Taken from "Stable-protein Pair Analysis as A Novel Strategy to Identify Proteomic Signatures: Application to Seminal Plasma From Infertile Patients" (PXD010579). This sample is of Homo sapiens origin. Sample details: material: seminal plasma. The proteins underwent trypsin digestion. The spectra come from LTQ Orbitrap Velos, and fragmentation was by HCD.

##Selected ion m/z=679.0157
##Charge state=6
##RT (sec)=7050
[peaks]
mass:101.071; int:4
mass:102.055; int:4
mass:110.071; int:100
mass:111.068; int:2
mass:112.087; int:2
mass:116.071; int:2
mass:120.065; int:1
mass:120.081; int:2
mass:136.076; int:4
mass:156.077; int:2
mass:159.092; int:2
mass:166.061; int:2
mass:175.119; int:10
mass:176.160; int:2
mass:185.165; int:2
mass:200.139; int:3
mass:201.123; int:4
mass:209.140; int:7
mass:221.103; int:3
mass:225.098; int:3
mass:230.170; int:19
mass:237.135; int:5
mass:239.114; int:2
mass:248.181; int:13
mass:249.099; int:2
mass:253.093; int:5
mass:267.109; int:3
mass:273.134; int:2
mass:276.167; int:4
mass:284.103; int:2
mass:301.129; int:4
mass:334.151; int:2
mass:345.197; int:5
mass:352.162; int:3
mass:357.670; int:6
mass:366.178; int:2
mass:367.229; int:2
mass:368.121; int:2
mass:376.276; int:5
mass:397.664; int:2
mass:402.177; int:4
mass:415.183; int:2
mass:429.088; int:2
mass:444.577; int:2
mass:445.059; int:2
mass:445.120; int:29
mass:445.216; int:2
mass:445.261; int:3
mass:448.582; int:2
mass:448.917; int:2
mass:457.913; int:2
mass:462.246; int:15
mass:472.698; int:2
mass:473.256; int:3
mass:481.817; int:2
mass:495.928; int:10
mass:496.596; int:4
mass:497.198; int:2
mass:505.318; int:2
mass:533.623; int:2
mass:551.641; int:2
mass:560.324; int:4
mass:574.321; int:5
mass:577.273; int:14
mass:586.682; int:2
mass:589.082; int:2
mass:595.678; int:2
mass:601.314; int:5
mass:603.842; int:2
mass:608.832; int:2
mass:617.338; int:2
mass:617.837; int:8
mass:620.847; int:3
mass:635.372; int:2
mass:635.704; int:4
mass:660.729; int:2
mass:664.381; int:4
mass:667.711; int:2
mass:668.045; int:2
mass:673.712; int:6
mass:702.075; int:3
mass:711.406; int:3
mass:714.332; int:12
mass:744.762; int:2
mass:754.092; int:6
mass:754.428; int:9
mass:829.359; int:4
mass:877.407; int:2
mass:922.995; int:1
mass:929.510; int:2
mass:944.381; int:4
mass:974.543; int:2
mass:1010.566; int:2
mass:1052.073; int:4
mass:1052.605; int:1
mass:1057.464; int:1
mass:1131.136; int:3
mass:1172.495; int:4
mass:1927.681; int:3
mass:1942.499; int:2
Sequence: (tmt)-DQQHTK(tmt)SK(tmt)GSFSIQHTYHVDIN(deam)DHDWTR, almost certain, 99%
Modified residues: a TMT 6/10/11-plex tag on the N-terminus, a TMT 6/10/11-plex tag on K6, a TMT 6/10/11-plex tag on K8 and deamidation on N22; Calculated mass: 4068.0447 Da; Share of listed intensity explained: 62%; Protein: Semenogelin-2 (SEMG2, Q02383); Species: Homo sapiens; Observed mass: 4068.051 Da; Order not fixed by the main ion series: H4-S10, F11-S12, H15-V19
Explained peaks:
mz,ion
175.119,y1
276.167,y2
462.246,y3
577.273,y4
714.332,y5
357.670,y5++
829.359,y6
415.183,y6++
944.381,y7
472.698,y7++
1057.464,y8
1172.495,y9
345.197,b1
473.256,b2
601.314,b3
595.678,b10+++
673.712,b12+++
711.406,b13+++
754.092,b14+++
445.216,y3-NH3
445.261,a2
201.123,SI internal
209.140,HV-CO internal
221.103,HT-H2O internal
225.098,DH-CO internal
237.135,HV internal
239.114,HT internal
253.093,DH internal
273.134,YH-CO internal
301.129,YH internal
352.162,HVD internal
368.121,N(deam)DH internal
402.177,HTY internal
101.071,Imm-Q
110.071,Imm-H
112.087,Imm-R-NH3
120.081,Imm-F
136.076,Imm-Y
159.092,Imm-W
230.170,tag ion
754.428,b14+++ 13C